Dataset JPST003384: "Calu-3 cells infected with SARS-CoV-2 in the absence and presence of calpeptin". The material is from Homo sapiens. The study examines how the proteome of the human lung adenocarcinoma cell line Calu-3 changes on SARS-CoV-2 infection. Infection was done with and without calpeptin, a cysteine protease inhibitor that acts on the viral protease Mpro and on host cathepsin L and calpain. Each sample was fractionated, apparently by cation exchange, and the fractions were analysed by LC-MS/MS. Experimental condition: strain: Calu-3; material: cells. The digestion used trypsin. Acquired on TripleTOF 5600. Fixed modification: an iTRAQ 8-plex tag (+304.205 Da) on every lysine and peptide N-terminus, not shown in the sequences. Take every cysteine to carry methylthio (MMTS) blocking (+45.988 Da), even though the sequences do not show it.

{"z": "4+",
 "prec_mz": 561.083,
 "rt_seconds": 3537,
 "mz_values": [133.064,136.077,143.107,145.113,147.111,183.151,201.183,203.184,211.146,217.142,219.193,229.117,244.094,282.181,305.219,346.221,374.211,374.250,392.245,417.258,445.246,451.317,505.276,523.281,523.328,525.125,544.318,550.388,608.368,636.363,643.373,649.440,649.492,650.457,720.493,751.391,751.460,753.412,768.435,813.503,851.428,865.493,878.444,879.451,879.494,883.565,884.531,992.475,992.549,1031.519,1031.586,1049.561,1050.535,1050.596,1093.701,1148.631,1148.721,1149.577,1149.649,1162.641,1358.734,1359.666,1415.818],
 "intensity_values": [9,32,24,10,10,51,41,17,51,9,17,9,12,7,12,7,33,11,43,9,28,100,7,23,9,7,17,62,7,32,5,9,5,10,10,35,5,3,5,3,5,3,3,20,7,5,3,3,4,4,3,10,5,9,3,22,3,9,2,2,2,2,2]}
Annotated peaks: [(451.317, "y1 +K"), (550.388, "y2 +V"), (720.493, "y4 +AV"), (883.565, "y5 +Y"), (1093.701, "y7 +PL"), (392.245, "b1 +S"), (523.281, "b2 +M"), (636.363, "b3 +L"), (751.391, "b4 +D"), (879.451, "b5 +Q"), (992.549, "b6 +L"), (1049.561, "b7 +G"), (1148.631, "b8 +V"), (505.276, "b2-H2O"), (608.368, "a3"), (183.151, "internal PL-CO"), (211.146, "internal PL"), (229.117, "internal LD"), (244.094, "internal DQ"), (445.246, "internal PLYA"), (136.077, "immonium Y")]
Peptide call: SMLDQLGVPLYAVVK
Probability: 0.99
Also possible: none
Modifications: only the fixed ones
Formula: C89[13C]14H173N23[15N]2O27S
Intensity explained: 61%
Backbone bonds with an ion: 12 of 14
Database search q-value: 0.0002